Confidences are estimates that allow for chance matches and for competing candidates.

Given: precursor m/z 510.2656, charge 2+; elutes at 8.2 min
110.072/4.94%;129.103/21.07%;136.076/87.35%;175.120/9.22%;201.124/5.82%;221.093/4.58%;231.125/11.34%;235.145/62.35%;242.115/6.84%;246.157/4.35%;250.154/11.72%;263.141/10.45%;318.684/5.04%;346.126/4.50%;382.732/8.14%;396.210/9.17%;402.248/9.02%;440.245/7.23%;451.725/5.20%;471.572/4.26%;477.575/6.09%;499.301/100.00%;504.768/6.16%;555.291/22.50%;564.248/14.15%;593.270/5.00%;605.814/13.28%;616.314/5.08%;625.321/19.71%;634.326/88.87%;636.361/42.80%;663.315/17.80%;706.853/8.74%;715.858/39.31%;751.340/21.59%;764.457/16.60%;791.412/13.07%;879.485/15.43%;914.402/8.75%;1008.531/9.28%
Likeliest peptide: VEKVMEER, probability 85%
Modified residues: none
Formula: C42H74N12O15S
Monoisotopic mass: 1018.5117 Da
Explained intensity: 10%
Neutral mass: 1018.517 Da
Cleavage: one end was not made by the enzyme
Order not fixed by the main ion series: V1-E2, M5-E7
Fragment assignments: y1 at 175.120 | a2 at 201.124 | y6++ at 396.210 | y7-H2O++ at 451.725 | y4 at 564.248 | y5 at 663.315 | y6 at 791.412

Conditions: Derived from Desulfofundulus sp. TPOSR. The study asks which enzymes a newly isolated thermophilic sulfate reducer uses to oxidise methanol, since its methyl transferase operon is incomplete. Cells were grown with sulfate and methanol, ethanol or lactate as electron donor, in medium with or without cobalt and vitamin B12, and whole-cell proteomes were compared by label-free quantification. Sample conditions: strain: TPOSR (DSM 110707); genome: GCF_011393055.1; material: cells; treatment: methanol (20 mM) as electron donor; time: mid-exponential phase. The proteins underwent trypsin digestion. Fragmentation by HCD; spectra measured on Orbitrap Exploris 480.